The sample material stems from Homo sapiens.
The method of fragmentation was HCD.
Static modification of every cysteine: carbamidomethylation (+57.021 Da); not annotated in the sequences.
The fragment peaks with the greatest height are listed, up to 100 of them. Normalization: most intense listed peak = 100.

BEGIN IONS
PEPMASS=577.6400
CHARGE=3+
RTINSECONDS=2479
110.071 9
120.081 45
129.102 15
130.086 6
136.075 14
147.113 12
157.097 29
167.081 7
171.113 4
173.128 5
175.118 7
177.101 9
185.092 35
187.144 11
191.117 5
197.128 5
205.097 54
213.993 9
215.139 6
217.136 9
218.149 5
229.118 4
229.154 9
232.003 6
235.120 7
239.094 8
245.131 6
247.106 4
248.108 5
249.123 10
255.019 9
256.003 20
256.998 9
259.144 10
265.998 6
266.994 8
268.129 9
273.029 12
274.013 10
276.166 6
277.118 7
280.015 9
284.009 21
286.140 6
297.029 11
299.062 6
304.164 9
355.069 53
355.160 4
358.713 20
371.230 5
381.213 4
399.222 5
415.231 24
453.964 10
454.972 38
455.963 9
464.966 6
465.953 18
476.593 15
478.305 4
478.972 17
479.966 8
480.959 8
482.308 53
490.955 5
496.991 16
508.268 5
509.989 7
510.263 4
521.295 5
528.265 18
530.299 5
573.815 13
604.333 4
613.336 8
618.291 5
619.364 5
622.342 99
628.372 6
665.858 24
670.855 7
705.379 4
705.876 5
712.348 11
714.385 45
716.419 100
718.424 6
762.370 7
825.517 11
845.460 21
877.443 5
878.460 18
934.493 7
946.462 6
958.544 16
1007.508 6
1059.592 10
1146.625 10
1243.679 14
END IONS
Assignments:
| m/z | ion |
|---|---|
| 229.154 | y2+ +PL |
| 482.308 | y4+ +PR |
| 619.364 | y5+ +H |
| 716.419 | y6+ +P |
| 358.713 | y6++ |
| 845.460 | y7+ +E |
| 958.544 | y8+ +L |
| 1059.592 | y9+ +T |
| 530.299 | y9++ |
| 1146.625 | y10+ +S |
| 573.815 | y10++ |
| 1243.679 | y11+ +P |
| 622.342 | y11++ |
| 665.858 | y12++ +S |
| 714.385 | y13++ +P |
| 476.593 | y13+++ |
| 205.097 | b2+ +FG |
| 304.164 | b3+ +V |
| 521.295 | y9-H2O++ |
| 613.336 | y11-H2O++ |
| 705.379 | y13-H2O++ |
| 705.876 | y13-NH3++ |
| 177.101 | a2+ |
| 276.166 | a3+ |
| 129.102 | internal GV-CO |
| 157.097 | internal GV |
| 167.081 | internal PS-H2O |
| 185.092 | internal PS |
| 187.144 | internal TL-CO |
| 197.128 | internal VP |
| 215.139 | internal TL |
| 235.120 | internal PH |
| 268.129 | internal PST-H2O |
| 286.140 | internal PST |
| 381.213 | internal VPSP |
| 399.222 | internal PSTL |
| 528.265 | internal PSTLE |
| 110.071 | imm. H |
| 120.081 | imm. F |
Top candidate: FGVPSPSTLEPHPRPL
Conf.: probable
Modified residues: none | Molecular formula: C80H123N21O22 | Error: -9.8 ppm | Intensity explained: 56%